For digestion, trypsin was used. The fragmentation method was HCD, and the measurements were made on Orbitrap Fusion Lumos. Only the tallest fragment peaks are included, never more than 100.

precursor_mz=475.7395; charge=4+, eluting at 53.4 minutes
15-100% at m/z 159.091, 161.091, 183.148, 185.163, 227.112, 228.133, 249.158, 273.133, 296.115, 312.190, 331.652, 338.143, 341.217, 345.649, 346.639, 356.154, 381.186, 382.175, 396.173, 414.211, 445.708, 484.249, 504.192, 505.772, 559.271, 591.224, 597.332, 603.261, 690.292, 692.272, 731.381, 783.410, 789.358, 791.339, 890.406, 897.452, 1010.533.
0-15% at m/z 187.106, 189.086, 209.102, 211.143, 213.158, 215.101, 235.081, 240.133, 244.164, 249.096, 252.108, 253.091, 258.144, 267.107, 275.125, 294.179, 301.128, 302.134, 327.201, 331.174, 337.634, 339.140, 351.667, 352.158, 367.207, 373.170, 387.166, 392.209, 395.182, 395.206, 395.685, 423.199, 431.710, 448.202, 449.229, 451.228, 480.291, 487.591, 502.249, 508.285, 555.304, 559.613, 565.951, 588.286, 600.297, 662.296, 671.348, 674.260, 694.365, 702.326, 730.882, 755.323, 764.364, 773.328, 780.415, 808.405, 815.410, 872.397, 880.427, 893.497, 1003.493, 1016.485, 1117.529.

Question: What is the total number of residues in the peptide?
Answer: A total of 16 residues.

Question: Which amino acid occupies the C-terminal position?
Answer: Alanine, symbol A.

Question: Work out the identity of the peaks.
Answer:
mz,ion
227.112,y2 +HA
356.154,y3 +E
484.249,y4 +K
597.332,y5 +L
783.410,y6 +W
392.209,y6++
897.452,y7 +N
449.229,y7++
1010.533,y8 +L
505.772,y8++
555.304,y9++ +V
730.882,y12++ +HDV
487.591,y12+++
600.297,y15+++ +SNH
189.086,b2 +TS
692.272,b6
346.639,b6++
791.339,b7 +V
396.173,b7++
890.406,b8 +V
445.708,b8++
1003.493,b9 +L
502.249,b9++
1117.529,b10 +N
559.271,b10++
209.102,y2-H2O
338.143,y3-H2O
880.427,y7-NH3
674.260,b6-H2O
337.634,b6-H2O++
773.328,b7-H2O
387.166,b7-H2O++
872.397,b8-H2O
161.091,a2
185.163,int VL-CO
187.106,int DV-CO
213.158,int VL
215.101,int DV
228.133,int LN
240.133,int KE-H2O
249.096,int EH-H2O
252.108,int NH
253.091,int HD
258.144,int KE
267.107,int EH
273.133,int NW-CO
275.125,int HH
301.128,int NW
327.201,int VLN
339.140,int SNH
352.158,int HDV
414.211,int LNW
451.228,int HDVV
504.192,int NHHD
508.285,int LKEH
159.091,immonium W
731.381,y12++ M+1

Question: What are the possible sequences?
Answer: TSNHHDVVLNWLKEHA - secure, 99%

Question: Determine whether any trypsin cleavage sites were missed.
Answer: Number missed: 1, directly after K13.

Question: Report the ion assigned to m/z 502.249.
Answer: The peak at m/z 502.249 is b9++: the first 9 residues (TSNHHDVVL), charge 2+.

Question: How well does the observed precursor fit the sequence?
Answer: Calculation gives m/z 475.7420, hence an error of -5.2 ppm.

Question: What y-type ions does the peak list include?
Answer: y2, y3, y4, y5, y6, y7, y8, y9, y12 and y15.